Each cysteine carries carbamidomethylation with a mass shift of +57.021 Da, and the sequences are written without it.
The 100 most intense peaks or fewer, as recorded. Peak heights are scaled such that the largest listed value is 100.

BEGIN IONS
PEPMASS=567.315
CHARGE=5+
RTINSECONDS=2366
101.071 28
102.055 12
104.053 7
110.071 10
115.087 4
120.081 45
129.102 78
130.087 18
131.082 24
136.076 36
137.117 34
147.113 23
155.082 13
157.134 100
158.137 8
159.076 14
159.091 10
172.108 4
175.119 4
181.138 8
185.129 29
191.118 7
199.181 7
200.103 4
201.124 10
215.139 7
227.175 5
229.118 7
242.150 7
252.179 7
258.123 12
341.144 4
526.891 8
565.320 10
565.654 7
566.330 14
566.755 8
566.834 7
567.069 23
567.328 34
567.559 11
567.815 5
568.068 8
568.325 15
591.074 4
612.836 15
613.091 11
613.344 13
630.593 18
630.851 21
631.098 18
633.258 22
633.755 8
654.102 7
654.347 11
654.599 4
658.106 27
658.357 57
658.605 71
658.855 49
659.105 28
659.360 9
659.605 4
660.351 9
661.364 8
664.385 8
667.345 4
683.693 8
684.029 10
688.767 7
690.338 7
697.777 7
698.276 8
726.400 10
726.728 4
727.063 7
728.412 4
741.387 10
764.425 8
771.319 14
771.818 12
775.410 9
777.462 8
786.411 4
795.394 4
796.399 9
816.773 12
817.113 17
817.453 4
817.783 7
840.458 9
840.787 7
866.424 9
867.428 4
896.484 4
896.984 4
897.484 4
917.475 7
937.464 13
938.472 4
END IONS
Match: ALQASALKAWGGKKENLKAAQEEYVK via the M+1 peak (90%)
Modifications: none
Formula: C127H207N35O38
Matched intensity: 35%
Protein: Fructose-bisphosphate aldolase A (ALDOA, P04075)
Protein's organism: Homo sapiens
Order taken from the database: A1-L2, S5-L7, A9-W10, G11-K13, K14-K18, Q21-V25
Assignments: {"101.071": "immonium Q", "102.055": "immonium E", "129.102": "y1-H2O", "130.087": "y1-NH3", "136.076": "immonium Y", "147.113": "y1", "157.134": "a2", "158.137": "a2 isotope", "159.091": "immonium W", "185.129": "b2", "683.693": "y18+++", "684.029": "y18+++ isotope", "726.400": "y19+++", "775.410": "y13++", "795.394": "y6", "796.399": "y6 isotope", "816.773": "y22+++", "817.113": "y22+++ isotope", "817.453": "y22+++ 2nd isotope", "817.783": "y22+++ 3rd isotope", "840.458": "y23+++", "840.787": "y23+++ isotope", "866.424": "y7", "867.428": "y7 isotope", "896.484": "y16++", "896.984": "y16++ isotope", "897.484": "y16++ 2nd isotope", "937.464": "y8", "938.472": "y8 isotope"}

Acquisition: Sample species: Homo sapiens. The digestion used trypsin. Fragmentation = HCD.